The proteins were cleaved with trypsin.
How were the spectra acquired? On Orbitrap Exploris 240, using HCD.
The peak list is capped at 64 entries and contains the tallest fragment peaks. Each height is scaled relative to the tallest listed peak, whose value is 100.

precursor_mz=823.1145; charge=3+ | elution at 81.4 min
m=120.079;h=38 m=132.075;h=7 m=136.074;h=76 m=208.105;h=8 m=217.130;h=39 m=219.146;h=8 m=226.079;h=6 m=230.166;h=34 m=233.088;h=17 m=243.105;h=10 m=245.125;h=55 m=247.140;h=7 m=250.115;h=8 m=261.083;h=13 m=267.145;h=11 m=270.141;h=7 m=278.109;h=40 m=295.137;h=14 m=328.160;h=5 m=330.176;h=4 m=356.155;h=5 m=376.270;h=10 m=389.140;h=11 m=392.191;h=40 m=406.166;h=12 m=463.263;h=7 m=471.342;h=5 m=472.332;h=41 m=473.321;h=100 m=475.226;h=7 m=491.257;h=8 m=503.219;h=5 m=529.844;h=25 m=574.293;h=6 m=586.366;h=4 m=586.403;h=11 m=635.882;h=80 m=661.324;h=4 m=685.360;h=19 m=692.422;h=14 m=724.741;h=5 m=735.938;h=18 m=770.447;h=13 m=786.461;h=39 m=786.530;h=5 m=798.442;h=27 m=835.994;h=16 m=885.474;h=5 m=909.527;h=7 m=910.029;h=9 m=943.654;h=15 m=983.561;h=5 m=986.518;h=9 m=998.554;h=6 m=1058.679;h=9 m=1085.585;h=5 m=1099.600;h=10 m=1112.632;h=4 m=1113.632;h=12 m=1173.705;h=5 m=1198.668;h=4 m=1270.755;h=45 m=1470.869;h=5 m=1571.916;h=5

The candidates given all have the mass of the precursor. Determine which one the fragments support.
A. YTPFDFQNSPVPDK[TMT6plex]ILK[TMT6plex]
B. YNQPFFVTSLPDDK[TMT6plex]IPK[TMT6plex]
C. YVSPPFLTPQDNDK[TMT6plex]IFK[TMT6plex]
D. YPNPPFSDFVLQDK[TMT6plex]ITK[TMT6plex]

Candidate B. Matched fragment ions of the b and y series: 2 for A, 20 for B, 1 for C and 1 for D.

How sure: secure, 99%
Fragment assignments: imm. F 120.079, imm. Y 136.074, int(PF-CO) 217.130, int(FV-CO) 219.146, whole tag 230.166, int(NQ) 243.105, int(PF) 245.125, int(FV) 247.140, a2 250.115, b2-NH3 261.083, int(FF-CO) 267.145, b2 278.109, int(FF) 295.137, y1 376.270, b3-NH3 389.140, int(PFF) 392.191, b3 406.166, int(K[TMT6plex]I) 471.342, y4++ 472.332, y2 473.321, a4 475.226, int(PFFV) 491.257, b4 503.219, y5++ 529.844, int(DK[TMT6plex]I) 586.366, y3 586.403, y7++ 635.882, int(PDDK[TMT6plex]) 685.360, y8++ 692.422, y9++ 735.938, y10++ 786.461, int(PDDK[TMT6plex]I) 798.442, y11++ 835.994, y12++ 909.527, y12++ 13C 910.029, y4 943.654, y5 1058.679, y6 1173.705, y7 1270.755, y9 1470.869, y10 1571.916